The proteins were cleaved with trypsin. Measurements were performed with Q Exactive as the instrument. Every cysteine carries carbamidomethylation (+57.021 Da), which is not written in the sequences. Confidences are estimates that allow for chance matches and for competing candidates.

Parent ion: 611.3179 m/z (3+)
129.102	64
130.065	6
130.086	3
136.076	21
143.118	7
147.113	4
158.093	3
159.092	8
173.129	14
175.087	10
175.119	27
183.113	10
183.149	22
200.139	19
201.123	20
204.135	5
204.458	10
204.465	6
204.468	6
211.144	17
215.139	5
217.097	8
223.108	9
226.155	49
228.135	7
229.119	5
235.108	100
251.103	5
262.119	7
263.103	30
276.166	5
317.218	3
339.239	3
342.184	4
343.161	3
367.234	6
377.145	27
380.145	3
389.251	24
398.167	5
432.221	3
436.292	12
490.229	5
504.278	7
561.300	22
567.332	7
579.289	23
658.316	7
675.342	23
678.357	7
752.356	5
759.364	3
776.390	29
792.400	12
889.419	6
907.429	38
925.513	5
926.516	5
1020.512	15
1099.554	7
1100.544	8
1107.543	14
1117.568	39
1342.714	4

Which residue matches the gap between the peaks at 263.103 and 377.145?
Spacing 114.042 -> asparagine (N), residue mass 114.043.

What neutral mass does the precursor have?
Subtract 1.00728 from the m/z and multiply the result by 3: 1830.932 Da.

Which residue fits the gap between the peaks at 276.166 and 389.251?
With a residue mass of 113.084, leucine or isoleucine (L/I) matches the gap of 113.085.

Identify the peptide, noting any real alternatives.
DFNLPKPIMTNGDLTR
P(correct): 0.99

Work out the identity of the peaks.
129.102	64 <unassigned>
130.065	6 <unassigned>
130.086	3 <unassigned>
136.076	21 <unassigned>
143.118	7 <unassigned>
147.113	4 <unassigned>
158.093	3 <y1-NH3>
159.092	8 <unassigned>
173.129	14 <unassigned>
175.087	10 <unassigned>
175.119	27 <y1>
183.113	10 <unassigned>
183.149	22 <int(LP-CO)>
200.139	19 <int(NL-CO)>
201.123	20 <int(DL-CO)>
204.135	5 <unassigned>
204.458	10 <unassigned>
204.465	6 <unassigned>
204.468	6 <unassigned>
211.144	17 <int(LP)>
215.139	5 <int(LT)>
217.097	8 <unassigned>
223.108	9 <unassigned>
226.155	49 <int(PK)>
228.135	7 <int(NL)>
229.119	5 <int(DL)>
235.108	100 <a2>
251.103	5 <unassigned>
262.119	7 <int(FN)>
263.103	30 <b2>
276.166	5 <y2>
317.218	3 <unassigned>
339.239	3 <int(LPK)>
342.184	4 <int(PIM)>
343.161	3 <unassigned>
367.234	6 <unassigned>
377.145	27 <b3>
380.145	3 <unassigned>
389.251	24 <y3>
398.167	5 <unassigned>
432.221	3 <unassigned>
436.292	12 <int(LPKP)>
490.229	5 <b4>
504.278	7 <y4>
561.300	22 <y5>
567.332	7 <int(PKPIM)>
579.289	23 <unassigned>
658.316	7 <y6-NH3>
675.342	23 <y6>
678.357	7 <unassigned>
752.356	5 <unassigned>
759.364	3 <y7-NH3>
776.390	29 <y7>
792.400	12 <unassigned>
889.419	6 <y8-H2O>
907.429	38 <y8>
925.513	5 <b8>
926.516	5 <b8 iso1>
1020.512	15 <y9>
1099.554	7 <y10-H2O>
1100.544	8 <y10-NH3>
1107.543	14 <unassigned>
1117.568	39 <y10>
1342.714	4 <y12>

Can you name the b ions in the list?
b2, b3, b4 and b8.